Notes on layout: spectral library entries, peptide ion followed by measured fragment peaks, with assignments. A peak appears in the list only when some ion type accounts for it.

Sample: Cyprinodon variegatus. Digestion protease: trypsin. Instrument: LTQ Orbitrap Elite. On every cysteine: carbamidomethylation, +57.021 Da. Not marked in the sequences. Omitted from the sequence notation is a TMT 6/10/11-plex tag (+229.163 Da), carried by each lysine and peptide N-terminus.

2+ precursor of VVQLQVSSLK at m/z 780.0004
    '230.170': 999 <whole tag>
    '301.244': 348 <a1>
    '329.239': 392 <b1>
    '341.219': 62 <VQL internal>
    '376.276': 177 <y1>
    '428.307': 243 <b2>
    '489.360': 46 <y2>
    '528.369': 94 <a3>
    '556.365': 359 <b3>
    '576.387': 75 <y3>
    '663.422': 171 <y4>
    '669.448': 144 <b4>
    '762.486': 144 <y5>
    '769.508': 46 <a5>
    '797.508': 251 <b5>
    '896.573': 67 <b6>
    '1131.681': 91 <y8>
Certainty: 99%

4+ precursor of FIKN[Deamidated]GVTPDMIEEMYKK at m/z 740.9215
    '120.081': 110 <imm F>
    '136.075': 63 <imm Y>
    '230.170': 859 <whole tag>
    '349.244': 115 <a1>
    '367.270': 58 <y2²⁺>
    '376.275': 174 <y1>
    '377.238': 182 <b1>
    '473.296': 63 <b4-NH3²⁺>
    '490.320': 132 <b2>
    '510.317': 147 <b5²⁺>
    '601.367': 63 <b7-H2O²⁺>
    '871.463': 184 <y10²⁺>
    '962.606': 999 <b4>
    '1027.629': 95 <y4>
    '1431.818': 825 <b9>
Certainty: 99%

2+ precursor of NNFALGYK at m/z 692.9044
    '120.081': 69 <imm F>
    '136.076': 26 <imm Y>
    '230.170': 999 <whole tag>
    '316.218': 86 <a1>
    '333.156': 35 <NFA internal>
    '344.213': 247 <b1>
    '376.276': 334 <y1>
    '430.261': 122 <a2>
    '458.256': 318 <b2>
    '539.339': 115 <y2>
    '577.329': 264 <a3>
    '596.360': 393 <y3>
    '605.324': 407 <b3>
    '648.364': 103 <a4>
    '659.332': 64 <b4-NH3>
    '676.361': 493 <b4>
    '709.444': 194 <y4>
    '761.450': 50 <a5>
    '772.417': 44 <b5-NH3>
    '780.481': 193 <y5>
    '789.444': 133 <b5>
    '846.466': 95 <b6>
    '927.542': 30 <y6>
    '1384.797': 319 <prec>
Certainty: 99%

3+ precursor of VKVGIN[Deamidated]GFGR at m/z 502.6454
    '112.087': 67 <imm R-NH3>
    '120.081': 317 <imm F>
    '158.093': 74 <y1-NH3>
    '175.119': 202 <y1>
    '215.114': 153 <y2-NH3>
    '230.170': 908 <whole tag>
    '301.244': 69 <a1>
    '329.239': 150 <b1>
    '343.753': 112 <b2²⁺>
    '421.798': 137 <b4²⁺>
    '436.230': 999 <y4>
    '478.341': 52 <b5²⁺>
    '534.233': 85 <y5-NH3>
    '551.256': 345 <y5>
    '564.364': 68 <b7²⁺>
    '721.362': 80 <y7>
    '1070.700': 307 <b6>
    '1505.919': 246 <prec>
Certainty: 99%

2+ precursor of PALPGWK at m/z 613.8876
    '159.092': 57 <imm W>
    '230.170': 893 <whole tag>
    '327.224': 46 <b1>
    '341.162': 23 <PGW internal>
    '370.265': 262 <a2>
    '376.276': 210 <y1>
    '398.261': 681 <b2>
    '483.350': 197 <a3>
    '511.345': 346 <b3>
    '562.355': 104 <y2>
    '619.377': 144 <y3>
    '665.419': 37 <b5>
    '716.430': 999 <y4>
    '823.501': 30 <a6>
    '829.514': 83 <y5>
    '851.499': 14 <b6>
    '900.546': 33 <y6>
    '1226.764': 254 <prec>
Certainty: 99%

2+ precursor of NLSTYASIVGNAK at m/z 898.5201
    '230.170': 999 <whole tag>
    '316.218': 249 <a1>
    '344.214': 857 <b1>
    '376.275': 191 <y1>
    '429.301': 175 <a2>
    '447.311': 140 <y2>
    '457.295': 391 <b2>
    '544.331': 420 <b3>
    '561.355': 255 <y3>
    '617.382': 172 <a4>
    '618.375': 400 <y4>
    '645.378': 557 <b4>
    '717.443': 242 <y5>
    '780.445': 120 <a5>
    '808.435': 362 <b5>
    '879.473': 213 <b6>
    '917.558': 135 <y7>
    '966.506': 252 <b7>
    '1079.591': 121 <b8>
Certainty: 99%